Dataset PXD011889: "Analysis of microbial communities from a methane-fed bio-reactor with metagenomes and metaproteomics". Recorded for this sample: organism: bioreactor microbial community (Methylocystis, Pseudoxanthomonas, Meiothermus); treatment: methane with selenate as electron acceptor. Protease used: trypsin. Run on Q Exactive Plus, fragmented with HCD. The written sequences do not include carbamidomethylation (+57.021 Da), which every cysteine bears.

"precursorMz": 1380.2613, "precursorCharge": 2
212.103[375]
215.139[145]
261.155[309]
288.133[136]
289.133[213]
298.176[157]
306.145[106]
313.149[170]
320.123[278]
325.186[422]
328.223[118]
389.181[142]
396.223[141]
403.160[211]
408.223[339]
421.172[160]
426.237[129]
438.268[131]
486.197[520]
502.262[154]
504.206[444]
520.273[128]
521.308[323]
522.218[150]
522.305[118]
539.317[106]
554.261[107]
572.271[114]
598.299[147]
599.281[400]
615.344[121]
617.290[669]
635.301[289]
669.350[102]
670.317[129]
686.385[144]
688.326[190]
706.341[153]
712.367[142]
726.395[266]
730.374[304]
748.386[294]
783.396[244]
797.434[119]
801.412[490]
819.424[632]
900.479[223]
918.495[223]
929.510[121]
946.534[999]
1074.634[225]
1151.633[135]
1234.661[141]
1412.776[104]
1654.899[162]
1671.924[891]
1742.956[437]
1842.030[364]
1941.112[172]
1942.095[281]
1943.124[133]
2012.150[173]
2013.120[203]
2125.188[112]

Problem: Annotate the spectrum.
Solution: 212.103 PN internal, 215.139 TL internal, 261.155 y2, 288.133 GFT-H2O internal, 289.133 CK internal, 306.145 GFT internal, 313.149 PNT internal, 320.123 b3, 325.186 PNL internal, 328.223 TLL internal, 396.223 APNL internal, 403.160 b4-H2O, 408.223 y3, 421.172 b4, 426.237 PNTI internal, 438.268 PNLL internal, 504.206 b5-H2O, 521.308 y4, 522.218 b5, 539.317 PNTIL internal, 598.299 PNLLC internal, 617.290 b6-H2O, 635.301 b6, 686.385 PNTILF internal, 726.395 PNLLCK internal, 730.374 b7-H2O, 748.386 b7, 801.412 b8-H2O, 819.424 b8, 900.479 b9-H2O, 918.495 b9, 929.510 y8-NH3, 946.534 y8, 1074.634 y9, 1234.661 y10, 1412.776 b14, 1654.899 y14-NH3, 1671.924 y14, 1742.956 y15, 1842.030 y16, 1941.112 y17, 2012.150 y18

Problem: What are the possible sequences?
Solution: DGFTTLLAVVAPNLLCKPNTILFNK (99%)